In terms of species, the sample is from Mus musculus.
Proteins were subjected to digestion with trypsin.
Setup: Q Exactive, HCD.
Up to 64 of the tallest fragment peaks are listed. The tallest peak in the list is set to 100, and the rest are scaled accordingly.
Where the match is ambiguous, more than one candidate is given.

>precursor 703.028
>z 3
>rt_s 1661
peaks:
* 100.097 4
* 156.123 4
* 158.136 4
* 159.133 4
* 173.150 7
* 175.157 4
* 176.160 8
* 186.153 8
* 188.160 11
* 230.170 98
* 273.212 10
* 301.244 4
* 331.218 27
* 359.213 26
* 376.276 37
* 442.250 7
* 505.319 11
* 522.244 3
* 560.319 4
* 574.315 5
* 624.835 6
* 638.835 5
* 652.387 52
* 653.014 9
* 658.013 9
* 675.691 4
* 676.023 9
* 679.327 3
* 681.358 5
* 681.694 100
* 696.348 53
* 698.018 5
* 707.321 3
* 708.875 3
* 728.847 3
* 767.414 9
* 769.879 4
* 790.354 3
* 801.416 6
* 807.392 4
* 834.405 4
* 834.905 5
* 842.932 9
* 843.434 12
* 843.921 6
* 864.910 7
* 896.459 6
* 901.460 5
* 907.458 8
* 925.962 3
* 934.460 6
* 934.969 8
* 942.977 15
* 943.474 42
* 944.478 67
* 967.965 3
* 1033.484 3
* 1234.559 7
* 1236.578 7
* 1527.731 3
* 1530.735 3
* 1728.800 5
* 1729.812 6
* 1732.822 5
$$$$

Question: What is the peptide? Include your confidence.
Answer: [+229.1629]-EM[+15.9949]ANM[+31.9898]K[+229.1629]EDFEK[+229.1629]
Match confidence: 0.90
Also possible: none

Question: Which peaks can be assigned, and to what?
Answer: 681.69: precursor-CH4SO 3+ | 230.17: intact tag | 652.39: y3 | 376.28: y1 | 331.22: a1 | 359.21: b1 | 505.32: y2 | 767.41: y4 | 442.25: b2-CH4SO | 896.46: y5 | 801.42: y9 2+ | 708.88: y7 2+